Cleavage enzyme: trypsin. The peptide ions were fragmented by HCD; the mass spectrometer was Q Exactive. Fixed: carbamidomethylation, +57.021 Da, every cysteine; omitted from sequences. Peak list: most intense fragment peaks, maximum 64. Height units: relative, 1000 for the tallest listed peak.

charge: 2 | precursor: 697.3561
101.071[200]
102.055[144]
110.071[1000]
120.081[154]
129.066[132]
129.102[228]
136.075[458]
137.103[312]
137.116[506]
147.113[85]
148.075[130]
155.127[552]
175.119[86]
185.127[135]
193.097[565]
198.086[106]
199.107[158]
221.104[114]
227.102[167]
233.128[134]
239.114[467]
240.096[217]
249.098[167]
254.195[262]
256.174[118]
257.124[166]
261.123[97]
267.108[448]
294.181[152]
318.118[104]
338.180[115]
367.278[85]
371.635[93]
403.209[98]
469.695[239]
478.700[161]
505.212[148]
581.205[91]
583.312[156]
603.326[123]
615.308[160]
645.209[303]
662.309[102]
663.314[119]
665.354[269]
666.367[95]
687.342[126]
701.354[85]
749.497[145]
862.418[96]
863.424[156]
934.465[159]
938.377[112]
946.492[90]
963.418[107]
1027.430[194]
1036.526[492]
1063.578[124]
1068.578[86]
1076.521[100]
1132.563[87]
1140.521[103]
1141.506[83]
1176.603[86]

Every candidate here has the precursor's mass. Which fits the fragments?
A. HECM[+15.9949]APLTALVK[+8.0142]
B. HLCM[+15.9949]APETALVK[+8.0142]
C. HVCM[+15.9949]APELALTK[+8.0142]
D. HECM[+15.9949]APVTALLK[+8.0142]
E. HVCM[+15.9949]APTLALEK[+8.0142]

A, peptide HECM[+15.9949]APLTALVK[+8.0142]. Matched b and y ions: 10 for A, 6 for B, 2 for C, 5 for D and 1 for E.

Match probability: 0.99
What each peak is: immonium E at 102.055; immonium H at 110.071; y1-H2O at 137.116; y1 at 155.127; a2 at 239.114; b2-H2O at 249.098; y2 at 254.195; b2 at 267.108; y3 at 367.278; b6(2+) at 371.635; b8-H2O(2+) at 469.695; b8(2+) at 478.700; b9-H2O(2+) at 505.212; b5 at 645.209; parent-CH4SO(2+) at 665.354; y7 at 749.497; b8-H2O at 938.377; b9 at 1027.430; b10-CH4SO at 1076.521; b10 at 1140.521